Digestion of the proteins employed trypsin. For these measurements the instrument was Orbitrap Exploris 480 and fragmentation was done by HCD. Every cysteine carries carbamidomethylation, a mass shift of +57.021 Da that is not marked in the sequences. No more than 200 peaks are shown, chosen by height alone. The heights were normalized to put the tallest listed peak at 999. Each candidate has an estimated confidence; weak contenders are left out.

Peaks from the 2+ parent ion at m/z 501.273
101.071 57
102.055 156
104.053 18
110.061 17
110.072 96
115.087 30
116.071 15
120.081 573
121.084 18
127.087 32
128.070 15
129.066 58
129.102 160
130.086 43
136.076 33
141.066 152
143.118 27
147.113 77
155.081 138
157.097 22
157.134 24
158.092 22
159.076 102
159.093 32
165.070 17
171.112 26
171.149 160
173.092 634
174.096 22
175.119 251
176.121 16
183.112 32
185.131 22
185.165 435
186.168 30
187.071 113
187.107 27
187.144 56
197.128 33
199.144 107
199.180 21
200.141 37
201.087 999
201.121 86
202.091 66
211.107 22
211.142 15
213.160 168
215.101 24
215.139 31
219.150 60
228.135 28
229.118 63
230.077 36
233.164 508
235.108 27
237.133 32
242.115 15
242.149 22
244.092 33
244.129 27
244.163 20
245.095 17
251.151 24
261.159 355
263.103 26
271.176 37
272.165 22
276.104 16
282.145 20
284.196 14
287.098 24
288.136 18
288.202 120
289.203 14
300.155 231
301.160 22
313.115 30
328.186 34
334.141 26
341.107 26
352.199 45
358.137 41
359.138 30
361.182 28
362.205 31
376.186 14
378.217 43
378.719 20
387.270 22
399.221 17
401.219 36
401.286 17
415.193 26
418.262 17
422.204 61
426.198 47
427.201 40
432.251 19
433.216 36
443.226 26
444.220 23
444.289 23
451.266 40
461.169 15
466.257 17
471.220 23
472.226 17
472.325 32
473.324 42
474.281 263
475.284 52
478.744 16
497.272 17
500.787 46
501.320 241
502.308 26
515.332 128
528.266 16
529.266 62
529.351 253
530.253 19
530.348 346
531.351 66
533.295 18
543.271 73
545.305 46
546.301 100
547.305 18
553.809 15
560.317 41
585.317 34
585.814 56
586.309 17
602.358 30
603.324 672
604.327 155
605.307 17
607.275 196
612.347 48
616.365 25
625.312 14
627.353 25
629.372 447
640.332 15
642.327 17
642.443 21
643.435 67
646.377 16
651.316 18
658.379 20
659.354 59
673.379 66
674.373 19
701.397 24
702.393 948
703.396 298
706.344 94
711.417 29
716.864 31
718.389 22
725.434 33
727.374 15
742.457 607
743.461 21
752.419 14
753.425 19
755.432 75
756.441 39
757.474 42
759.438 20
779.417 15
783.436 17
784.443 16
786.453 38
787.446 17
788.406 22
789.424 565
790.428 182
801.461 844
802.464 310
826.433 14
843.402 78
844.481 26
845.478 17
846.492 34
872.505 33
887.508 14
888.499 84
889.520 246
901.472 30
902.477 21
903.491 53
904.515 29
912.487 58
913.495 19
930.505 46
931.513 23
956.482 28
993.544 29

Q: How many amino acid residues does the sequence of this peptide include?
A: 8 residues in total.

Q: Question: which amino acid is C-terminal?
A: R, that is, arginine.

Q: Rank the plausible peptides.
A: AEVVEWLR
Certainty: confident

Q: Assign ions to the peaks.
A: b2 = 201.087 | y5 = 702.393 | y6 = 801.461 | y4 = 603.324 | a2 = 173.092 | y6 13C = 802.464 | y5 13C = 703.396 | y3 = 474.281 | y1 = 175.119 | b3 = 300.155 | immonium E = 102.055 | y4 13C = 604.327 | y2 = 288.202 | b2 13C = 202.091 | y7-H2O = 912.487 | y3 13C = 475.284 | y7 = 930.505 | y2-NH3 = 271.176 | internal EVV = 328.186 | y4-H2O = 585.317 | immonium W = 159.093 | y7 13C = 931.513 | b3 13C = 301.160 | a2 13C = 174.096 | y1-NH3 = 158.092 | b3-H2O = 282.145 | y7-H2O 13C = 913.495 | b4 = 399.221 | y1 13C = 176.121 | b5 = 528.266 | y2 13C = 289.203
Looks chimeric with: IFINGAVLR/2 at m/z 501.81, with b2 = 261.159 | y3 = 387.270 | y5 = 515.332 | b5 = 545.305 | y6 = 629.372 | y7 = 742.457 | y8 = 889.520